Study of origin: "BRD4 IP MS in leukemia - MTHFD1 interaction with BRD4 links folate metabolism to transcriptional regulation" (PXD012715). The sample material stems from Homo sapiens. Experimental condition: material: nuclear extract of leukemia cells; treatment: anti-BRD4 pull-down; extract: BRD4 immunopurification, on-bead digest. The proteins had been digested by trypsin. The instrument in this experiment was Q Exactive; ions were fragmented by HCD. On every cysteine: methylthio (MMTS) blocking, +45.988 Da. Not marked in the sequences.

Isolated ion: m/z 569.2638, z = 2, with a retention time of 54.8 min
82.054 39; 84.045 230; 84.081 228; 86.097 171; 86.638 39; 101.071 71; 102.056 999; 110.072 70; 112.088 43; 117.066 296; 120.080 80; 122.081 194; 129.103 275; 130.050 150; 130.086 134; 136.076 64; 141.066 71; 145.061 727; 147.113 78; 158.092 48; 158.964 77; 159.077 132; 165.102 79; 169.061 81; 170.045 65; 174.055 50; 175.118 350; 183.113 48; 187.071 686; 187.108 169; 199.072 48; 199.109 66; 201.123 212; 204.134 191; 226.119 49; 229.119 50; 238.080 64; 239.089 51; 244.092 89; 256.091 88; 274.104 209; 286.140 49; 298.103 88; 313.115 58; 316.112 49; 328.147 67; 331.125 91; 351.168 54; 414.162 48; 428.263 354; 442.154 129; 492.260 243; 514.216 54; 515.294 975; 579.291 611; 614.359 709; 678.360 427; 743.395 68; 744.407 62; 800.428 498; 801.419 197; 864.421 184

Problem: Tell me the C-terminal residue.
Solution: Arginine, symbol R.

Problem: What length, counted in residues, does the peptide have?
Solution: The peptide is 11 residues long.

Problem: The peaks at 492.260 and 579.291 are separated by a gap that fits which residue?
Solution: Observed difference: 87.031. Matching residue: serine (S). Residue mass: 87.032.

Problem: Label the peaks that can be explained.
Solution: y1 175.118, y4 492.260, y5 579.291, y6 678.360, y8 864.421, b2 145.061, b3 274.104, b4 331.125, y1-NH3 158.092, y4-CH4SO 428.263, y5-CH4SO 515.294, y6-CH4SO 614.359, y8-CH4SO 800.428, b3-H2O 256.091, b4-H2O 313.115, b5-H2O 442.154, a2 117.066, int GEG 244.092, int GEV 286.140, int EGE-H2O 298.103, int EGE 316.112, immonium E-H2O 84.045, immonium L/I 86.097, immonium E 102.056, immonium R-NH3 112.088

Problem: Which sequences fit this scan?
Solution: SGEGEVSGLM(+15.99)R
Reliability: 99%